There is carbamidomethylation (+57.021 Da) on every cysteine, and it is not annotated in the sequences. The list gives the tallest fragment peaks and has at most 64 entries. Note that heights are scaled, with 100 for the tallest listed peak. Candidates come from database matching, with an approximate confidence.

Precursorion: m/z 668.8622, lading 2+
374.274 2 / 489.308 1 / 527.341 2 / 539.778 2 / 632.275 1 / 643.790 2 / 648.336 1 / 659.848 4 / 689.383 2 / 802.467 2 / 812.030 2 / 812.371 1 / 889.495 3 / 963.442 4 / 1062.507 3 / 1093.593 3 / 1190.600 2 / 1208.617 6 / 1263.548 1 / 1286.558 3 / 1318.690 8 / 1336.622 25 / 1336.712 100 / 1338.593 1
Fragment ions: 374.274 -> y3+, 489.308 -> y4+, 689.383 -> y6+, 802.467 -> y7+, 889.495 -> y8+, 1093.593 -> y10+, 1208.617 -> y11+, 648.336 -> b6+, 963.442 -> b9+, 1062.507 -> b10+, 1190.600 -> b11+, 659.848 -> precursor-H2O++, 1336.712 -> precursor+
Plausible peptides:
1) KDGFSLAEDVKK (0.99)
PTMs: none; Chemical formula: C59H97N15O20; Theoretical neutral mass: 1335.7034 Da; Intensity explained: 73%; Bond coverage: 9 of 11; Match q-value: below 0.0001; Protein: DNA-binding response regulator (D1631_02335, A0A3M7LH95)

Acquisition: Taxonomy: Chryseobacterium nematophagum. Sample details: material: culture supernatant (secreted proteins); time: overnight culture; extract: TCA precipitation. Enzyme used for proteolysis: trypsin. Tandem mass spectra were obtained on timsTOF HT.